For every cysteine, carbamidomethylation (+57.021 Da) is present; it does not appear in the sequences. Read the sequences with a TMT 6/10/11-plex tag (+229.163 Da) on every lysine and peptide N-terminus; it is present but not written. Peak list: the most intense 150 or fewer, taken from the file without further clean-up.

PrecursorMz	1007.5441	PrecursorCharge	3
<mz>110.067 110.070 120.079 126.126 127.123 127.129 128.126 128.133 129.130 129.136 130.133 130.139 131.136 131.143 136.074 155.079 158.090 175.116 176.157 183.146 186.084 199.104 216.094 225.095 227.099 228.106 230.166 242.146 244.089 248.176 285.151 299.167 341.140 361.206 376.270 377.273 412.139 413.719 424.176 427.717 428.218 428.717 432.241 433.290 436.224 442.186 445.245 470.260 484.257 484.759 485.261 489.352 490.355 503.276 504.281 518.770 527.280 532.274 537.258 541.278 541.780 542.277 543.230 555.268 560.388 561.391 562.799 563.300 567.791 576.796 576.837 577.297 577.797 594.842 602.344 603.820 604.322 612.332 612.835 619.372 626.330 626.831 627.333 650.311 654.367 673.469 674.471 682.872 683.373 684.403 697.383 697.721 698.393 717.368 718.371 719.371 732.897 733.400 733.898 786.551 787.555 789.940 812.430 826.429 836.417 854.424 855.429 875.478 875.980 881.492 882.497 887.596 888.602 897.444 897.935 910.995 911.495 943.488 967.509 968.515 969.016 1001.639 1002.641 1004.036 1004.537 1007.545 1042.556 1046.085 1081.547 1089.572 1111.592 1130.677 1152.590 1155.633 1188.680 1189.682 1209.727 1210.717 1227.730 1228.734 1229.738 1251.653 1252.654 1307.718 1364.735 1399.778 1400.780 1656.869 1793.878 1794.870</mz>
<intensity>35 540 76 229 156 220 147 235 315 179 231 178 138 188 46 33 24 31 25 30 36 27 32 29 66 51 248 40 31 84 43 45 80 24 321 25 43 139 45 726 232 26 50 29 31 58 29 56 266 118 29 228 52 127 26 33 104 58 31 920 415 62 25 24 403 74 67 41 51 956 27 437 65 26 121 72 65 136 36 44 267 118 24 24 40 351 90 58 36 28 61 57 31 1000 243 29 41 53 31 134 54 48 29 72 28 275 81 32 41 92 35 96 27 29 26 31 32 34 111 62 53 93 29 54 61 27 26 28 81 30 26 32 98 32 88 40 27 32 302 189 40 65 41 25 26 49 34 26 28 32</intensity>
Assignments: y1 +K 376.270, y2 +L 489.352, y3 +A 560.388, y4 +L 673.469, y5 +L 786.551, y6 +T 887.596, y7 +N 1001.639, y8 +E 1130.677, y9 +P 1227.730, y11 +GD 1399.778, y13 +QE 1656.869, b1 +M 361.206, b2 +A 432.241, b3 +A 503.276, b4 +V 602.344, b5 +D 717.368, b6 +H 854.424, b6++ 427.717, b7 +I 967.509, b7++ 484.257, b8 +N 1081.547, b8++ 541.278, b9 +A 1152.590, b9++ 576.796, b10 +V 1251.653, b10++ 626.330, b11 +L 1364.735, b11++ 682.872, b15 1793.878, b15++ 897.444, y9-H2O 1209.727, b6-H2O 836.417, b8-H2O++ 532.274, b9-H2O++ 567.791, a6 826.429, p+++ 1007.545, internal NA-CO 158.090, internal NA 186.084, internal PE-CO 199.104, internal NT 216.094, internal PE 227.099, internal LQ 242.146, internal EN 244.089, internal NAV 285.151, internal INA 299.167, internal PEN 341.140, internal HINA 436.224, internal PENT 442.186, internal PENTL 555.268, H immonium 110.070, tag ion 230.166, reporter ion 126.126, reporter ion 127.123, reporter ion 127.129, reporter ion 128.126, reporter ion 128.133, reporter ion 129.130, reporter ion 129.136, reporter ion 130.133, reporter ion 130.139, reporter ion 131.136, reporter ion 131.143, y1 M+1 377.273, b6++ M+1 428.218, b6++ M+2 428.717, b7++ M+1 484.759, b7++ M+2 485.261, y2 M+1 490.355, b3 M+1 504.281, b8++ M+1 541.780, b8++ M+2 542.277, y3 M+1 561.391, b9++ M+1 577.297, b9++ M+2 577.797, b10++ M+1 626.831, b10++ M+2 627.333, y4 M+1 674.471, b11++ M+1 683.373, b5 M+1 718.371, b5 M+2 719.371, y5 M+1 787.555, b6 M+1 855.429, y6 M+1 888.602, b7 M+1 968.515, y7 M+1 1002.641, y9 M+1 1228.734, y9 M+2 1229.738, b10 M+1 1252.654, y11 M+1 1400.780, b15 M+1 1794.870
Candidate: MAAVDHINAVLQEGDPENTLLALK
Match probability: 99%
PTMs: only the fixed ones | Elemental formula: C127[13C]8H224N32[15N]2O41S | Monoisotopic mass: 3019.6418 Da | Error: -10.4 ppm | Share of listed intensity explained: 83% | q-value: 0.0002 | Protein: Ras GTPase-activating-like protein IQGAP2 (Iqgap2, Q3UQ44) | Species: Mus musculus | Order not fixed by the main ion series: Q12-E13, G14-D15

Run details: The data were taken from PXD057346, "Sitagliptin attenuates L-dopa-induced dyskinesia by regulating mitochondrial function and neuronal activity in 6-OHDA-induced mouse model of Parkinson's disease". Species: Mus musculus. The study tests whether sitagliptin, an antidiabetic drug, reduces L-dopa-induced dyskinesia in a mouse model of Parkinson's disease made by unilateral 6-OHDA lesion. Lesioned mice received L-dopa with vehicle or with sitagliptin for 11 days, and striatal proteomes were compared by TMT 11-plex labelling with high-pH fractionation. The sample: run type: fraction series; material: striatum; mixed conditions: vehicle + L-dopa and sitagliptin + L-dopa; fraction: fraction 09. Cleaved with trypsin. MS/MS on Orbitrap Exploris 240, fragmentation by HCD.